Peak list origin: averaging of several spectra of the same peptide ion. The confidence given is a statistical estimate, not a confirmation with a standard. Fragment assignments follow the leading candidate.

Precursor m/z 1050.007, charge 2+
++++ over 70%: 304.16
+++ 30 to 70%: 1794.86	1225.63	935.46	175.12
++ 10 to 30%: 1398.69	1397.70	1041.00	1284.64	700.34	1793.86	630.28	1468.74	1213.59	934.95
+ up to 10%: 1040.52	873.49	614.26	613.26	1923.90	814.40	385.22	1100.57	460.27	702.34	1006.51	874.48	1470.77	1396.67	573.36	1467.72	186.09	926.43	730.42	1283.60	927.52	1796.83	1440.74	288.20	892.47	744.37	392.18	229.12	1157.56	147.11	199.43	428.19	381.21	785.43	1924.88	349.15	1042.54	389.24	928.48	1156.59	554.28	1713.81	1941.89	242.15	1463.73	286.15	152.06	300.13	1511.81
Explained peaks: 147.11 is y1 +K; 389.24 is y3 +LE; 460.27 is y4 +A; 573.36 is y5 +L; 927.52 is y9; 1156.59 is y11 +DN; 1213.59 is y12 +G; 1284.64 is y13 +A; 1397.70 is y14 +I; 1041.00 is p-H2O²⁺; 1398.69 is y14 isotope
Candidate: GAQN(deam)GC(cam)IIAGDNPDAALALEK - 70% or GAQ(deam)NGC(cam)IIAGDNPDAALALEK - 15% or GAQNGC(cam)IIAGDN(deam)PDAALALEK - 5%
Same sequence; the site is what is uncertain.
Protein match: Carbamoyl phosphate synthase small chain (carA, P0A6F1)
Protein positions: 126-146

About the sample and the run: Sample species: Escherichia coli. For these spectra the fragmentation method was HCD.